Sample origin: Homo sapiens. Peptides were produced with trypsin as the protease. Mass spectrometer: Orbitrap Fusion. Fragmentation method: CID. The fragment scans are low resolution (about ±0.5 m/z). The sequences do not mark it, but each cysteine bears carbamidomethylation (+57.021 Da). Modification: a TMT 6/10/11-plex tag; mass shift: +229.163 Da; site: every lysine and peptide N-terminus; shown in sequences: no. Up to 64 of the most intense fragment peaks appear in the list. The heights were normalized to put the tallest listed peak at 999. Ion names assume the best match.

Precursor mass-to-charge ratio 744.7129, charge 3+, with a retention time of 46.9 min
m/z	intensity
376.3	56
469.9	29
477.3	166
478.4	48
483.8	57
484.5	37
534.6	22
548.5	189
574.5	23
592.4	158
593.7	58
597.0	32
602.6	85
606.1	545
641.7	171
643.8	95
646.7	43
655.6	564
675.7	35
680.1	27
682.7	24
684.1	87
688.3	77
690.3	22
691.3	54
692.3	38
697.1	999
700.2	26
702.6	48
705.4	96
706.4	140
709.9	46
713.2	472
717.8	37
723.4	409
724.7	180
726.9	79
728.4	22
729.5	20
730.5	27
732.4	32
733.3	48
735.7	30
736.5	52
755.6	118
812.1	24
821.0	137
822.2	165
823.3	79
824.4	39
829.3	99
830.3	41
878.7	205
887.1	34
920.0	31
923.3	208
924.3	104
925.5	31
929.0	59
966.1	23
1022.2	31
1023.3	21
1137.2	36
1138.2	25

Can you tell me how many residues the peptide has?
It has 16 residues.

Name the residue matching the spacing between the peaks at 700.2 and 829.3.
Observed 129.1, residue mass 129.0, matched to glutamate (E).

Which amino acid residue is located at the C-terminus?
That is lysine (K).

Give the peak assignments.
376.3 -> y(1)+; 477.3 -> y(2)+; 478.4 -> y(2)+ isotope; 548.5 -> b(8)++; 592.4 -> y(3)+; 606.1 -> b(9)++; 655.6 -> b(10)++; 697.1 -> b(11)-H2O++; 700.2 -> b(5)+; 705.4 -> y(4)-H2O+; 723.4 -> y(4)+; 755.6 -> b(12)++; 821.0 -> b(13)++; 822.2 -> y(5)+; 823.3 -> y(5)+ isotope; 829.3 -> b(6)+; 830.3 -> b(6)+ isotope; 878.7 -> b(14)++; 923.3 -> y(6)+; 924.3 -> y(6)+ isotope

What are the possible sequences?
QGSPTEHEDVTVMDTK
Certainty: near certain, 99%
Other possibilities: none

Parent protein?
Inositol 1,4,5-trisphosphate-gated calcium channel ITPR2 (ITPR2, Q14571), residues 955 to 970.